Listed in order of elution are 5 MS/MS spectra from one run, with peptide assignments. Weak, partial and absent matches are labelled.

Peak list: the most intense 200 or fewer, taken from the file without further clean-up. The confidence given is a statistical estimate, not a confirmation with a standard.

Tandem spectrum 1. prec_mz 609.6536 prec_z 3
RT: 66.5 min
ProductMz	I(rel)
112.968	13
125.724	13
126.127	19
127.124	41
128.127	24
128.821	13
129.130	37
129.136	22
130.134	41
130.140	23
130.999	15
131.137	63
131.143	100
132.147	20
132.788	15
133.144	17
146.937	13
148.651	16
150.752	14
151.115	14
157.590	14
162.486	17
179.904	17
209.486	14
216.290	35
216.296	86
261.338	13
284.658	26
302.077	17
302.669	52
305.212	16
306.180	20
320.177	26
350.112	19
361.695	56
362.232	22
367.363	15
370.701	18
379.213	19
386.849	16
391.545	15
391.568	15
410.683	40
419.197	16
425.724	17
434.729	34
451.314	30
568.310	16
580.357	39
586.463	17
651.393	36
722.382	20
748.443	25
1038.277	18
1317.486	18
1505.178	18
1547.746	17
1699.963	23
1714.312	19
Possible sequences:
  [+304.2071]-GHS[+79.9663]ATQLPAEK[+304.2071] (99%)
PTMs: a TMTpro tag on the N-terminus, phosphorylation on S3 and a TMTpro tag on K11
Formula: C64[13C]14H130N17[15N]4O26P
Monoisotopic mass: 1825.9585 Da
Matched intensity: 50%
Bond coverage: 5 of 10
Protein: Testis-specific H1 histone (H1-7, Q75WM6)
Residues: 34-44
Peak labels:
y1 451.314
y2 580.357
y3 651.393
y4 748.443
b1 362.232
b3-H3PO4 568.310
b3-H3PO4^2+ 284.658
b4-H3PO4^2+ 320.177
b5-H3PO4^2+ 370.701
b5-H2O^2+ 410.683
b6-H3PO4^2+ 434.729
whole tag 305.212
reporter ion 126.127
reporter ion 127.124
reporter ion 128.127
reporter ion 129.130
reporter ion 129.136
reporter ion 130.134
reporter ion 130.140
reporter ion 131.137
reporter ion 131.143
reporter ion 132.147
reporter ion 133.144

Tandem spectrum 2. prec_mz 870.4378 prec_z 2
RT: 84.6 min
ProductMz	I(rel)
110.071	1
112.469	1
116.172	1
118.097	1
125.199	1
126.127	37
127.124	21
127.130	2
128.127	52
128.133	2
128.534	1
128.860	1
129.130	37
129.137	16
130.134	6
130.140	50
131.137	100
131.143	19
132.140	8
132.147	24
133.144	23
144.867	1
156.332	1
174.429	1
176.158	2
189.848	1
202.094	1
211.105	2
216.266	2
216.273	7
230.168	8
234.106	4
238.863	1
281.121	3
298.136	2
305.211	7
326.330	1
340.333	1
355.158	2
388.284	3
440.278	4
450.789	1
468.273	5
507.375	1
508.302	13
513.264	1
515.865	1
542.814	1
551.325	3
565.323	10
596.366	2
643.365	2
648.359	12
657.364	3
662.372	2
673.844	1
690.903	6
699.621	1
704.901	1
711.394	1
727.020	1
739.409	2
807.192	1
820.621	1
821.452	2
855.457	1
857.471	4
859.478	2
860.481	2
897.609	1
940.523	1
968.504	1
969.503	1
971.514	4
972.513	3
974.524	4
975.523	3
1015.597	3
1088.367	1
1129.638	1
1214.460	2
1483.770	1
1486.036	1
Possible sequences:
  [+304.2071]-YK[+304.2071]DNPS[+79.9663]ISGA (95%)
PTMs: a TMTpro tag on the N-terminus, a TMTpro tag on K2 and phosphorylation on S6
Formula: C61[13C]14H121N14[15N]4O26P
Monoisotopic mass: 1738.8788 Da
Matched intensity: 75%
Bond coverage: 4 of 9
Protein: Leucine-rich repeat-containing protein 37B (LRRC37B, Q96QE4)
Residues: 938-947
Peak labels:
y3 234.106
b1 468.273
b3 1015.597
b4 1129.638
y6-H3PO4 513.264
b6-H3PO4^2+ 648.359
b7-H3PO4^2+ 704.901
a1 440.278
prec-H3PO4^2+ 821.452
reporter ion 126.127
reporter ion 127.124
reporter ion 127.130
reporter ion 128.127
reporter ion 128.133
reporter ion 129.130
reporter ion 129.137
reporter ion 130.134
reporter ion 130.140
reporter ion 131.137
reporter ion 131.143
reporter ion 132.140
reporter ion 132.147
reporter ion 133.144

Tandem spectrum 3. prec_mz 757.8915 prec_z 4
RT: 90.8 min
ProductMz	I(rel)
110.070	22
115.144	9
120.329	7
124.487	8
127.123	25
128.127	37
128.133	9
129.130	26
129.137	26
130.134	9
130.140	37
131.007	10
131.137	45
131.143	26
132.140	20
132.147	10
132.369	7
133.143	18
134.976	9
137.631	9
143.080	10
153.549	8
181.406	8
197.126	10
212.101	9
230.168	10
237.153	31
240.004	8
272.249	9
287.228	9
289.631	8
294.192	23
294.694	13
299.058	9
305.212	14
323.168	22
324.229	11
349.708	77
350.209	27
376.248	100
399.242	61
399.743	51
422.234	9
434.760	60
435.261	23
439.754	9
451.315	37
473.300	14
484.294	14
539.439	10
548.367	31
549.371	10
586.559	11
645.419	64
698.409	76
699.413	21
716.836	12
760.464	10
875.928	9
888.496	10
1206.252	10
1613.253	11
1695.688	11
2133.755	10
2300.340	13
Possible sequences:
  [+304.2071]-APPQVAVAAGT[+79.9663]PNTSGSIHENPPK[+304.2071] (45%)
  [+304.2071]-APPQVAVAAGTPNTS[+79.9663]GSIHENPPK[+304.2071] (15%)
  [+304.2071]-APPQVAVAAGTPNTSGS[+79.9663]IHENPPK[+304.2071] (15%)
  [+304.2071]-APPQVAVAAGTPNT[+79.9663]SGSIHENPPK[+304.2071] (10%)
Protein: IQ domain-containing protein N (IQCN, Q9H0B3)
Residues: 530-553
Peak labels, taking the likeliest candidate:
y1 451.315
y2 548.367
y3 645.419
y5 888.496
b1 376.248
b2 473.300
b4 698.409
internal PPQ 323.168
internal PPQV 422.234
H immonium 110.070
whole tag 305.212
reporter ion 127.123
reporter ion 128.127
reporter ion 128.133
reporter ion 129.130
reporter ion 129.137
reporter ion 130.134
reporter ion 130.140
reporter ion 131.137
reporter ion 131.143
reporter ion 132.140
reporter ion 132.147
reporter ion 133.143
y2 isotope 549.371
b4 isotope 699.413

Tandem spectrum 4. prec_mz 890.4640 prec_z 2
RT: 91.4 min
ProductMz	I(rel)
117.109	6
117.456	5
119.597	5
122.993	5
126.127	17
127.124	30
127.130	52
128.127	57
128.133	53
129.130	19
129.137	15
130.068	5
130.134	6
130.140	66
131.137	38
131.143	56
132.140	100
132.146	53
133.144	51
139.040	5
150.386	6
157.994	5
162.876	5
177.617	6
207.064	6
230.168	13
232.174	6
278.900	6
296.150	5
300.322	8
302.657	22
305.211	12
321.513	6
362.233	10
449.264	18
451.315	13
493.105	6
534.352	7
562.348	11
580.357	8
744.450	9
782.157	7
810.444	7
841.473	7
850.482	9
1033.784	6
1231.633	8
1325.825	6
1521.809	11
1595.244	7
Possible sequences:
  [+304.2071]-GSIS[+79.9663]IQTEEK[+304.2071] (95%)
PTMs: a TMTpro tag on the N-terminus, phosphorylation on S4 and a TMTpro tag on K10
Formula: C61[13C]14H129N14[15N]4O28P
Monoisotopic mass: 1778.9312 Da
Matched intensity: 80%
Bond coverage: 6 of 9
Protein: Semenogelin-2 (SEMG2, Q02383)
Peak labels:
y1 451.315
y2 580.357
y4 810.444
b1 362.233
b2 449.264
b3 562.348
b5-H3PO4 744.450
b9-H3PO4 1231.633
a3 534.352
prec-H3PO4^2+ 841.473
whole tag 305.211
reporter ion 126.127
reporter ion 127.124
reporter ion 127.130
reporter ion 128.127
reporter ion 128.133
reporter ion 129.130
reporter ion 129.137
reporter ion 130.134
reporter ion 130.140
reporter ion 131.137
reporter ion 131.143
reporter ion 132.140
reporter ion 132.146
reporter ion 133.144

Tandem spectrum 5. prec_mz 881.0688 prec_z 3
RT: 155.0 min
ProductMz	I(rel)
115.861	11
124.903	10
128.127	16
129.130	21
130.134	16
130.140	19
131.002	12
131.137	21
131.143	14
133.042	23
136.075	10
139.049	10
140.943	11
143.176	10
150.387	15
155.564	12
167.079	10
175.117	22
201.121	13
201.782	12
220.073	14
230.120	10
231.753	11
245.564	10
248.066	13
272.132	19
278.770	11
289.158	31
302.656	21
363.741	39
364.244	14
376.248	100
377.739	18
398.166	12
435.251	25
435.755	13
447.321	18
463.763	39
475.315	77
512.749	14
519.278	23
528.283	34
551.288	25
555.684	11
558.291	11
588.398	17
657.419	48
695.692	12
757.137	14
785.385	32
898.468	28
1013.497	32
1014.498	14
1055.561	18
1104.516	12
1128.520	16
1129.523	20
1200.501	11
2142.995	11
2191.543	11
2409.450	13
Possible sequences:
  [+304.2071]-AVIS[+79.9663]PDGEC[+57.0215]SIDDLSFYVNR (99%)
PTMs: a TMTpro tag on the N-terminus, phosphorylation on S4 and carbamidomethylation on C9
Formula: C105[13C]7H175N26[15N]2O41PS
Monoisotopic mass: 2640.2103 Da
Matched intensity: 58%
Bond coverage: 10 of 19
Protein: A-kinase anchor protein 4 (AKAP4, Q5JQC9)
Residues: 204-223
Peak labels:
y1 175.117
y2 289.158
y4 551.288
y6 785.385
y7 898.468
y8 1013.497
y9 1128.520
b1 376.248
b2 475.315
b3 588.398
y2-NH3 272.132
b4-H3PO4 657.419
b8-H3PO4 1055.561
a2 447.321
internal SI 201.121
internal C[+57.0215]S-CO 220.073
internal C[+57.0215]S 248.066
internal SFY 398.166
C(cam) immonium 133.042
Y immonium 136.075
reporter ion 128.127
reporter ion 129.130
reporter ion 130.134
reporter ion 130.140
reporter ion 131.137
reporter ion 131.143
y8 isotope 1014.498
y9 isotope 1129.523

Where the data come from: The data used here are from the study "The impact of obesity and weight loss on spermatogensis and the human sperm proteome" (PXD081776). The material is from Homo sapiens. Digested with trypsin. MS/MS on Q Exactive, fragmentation by HCD.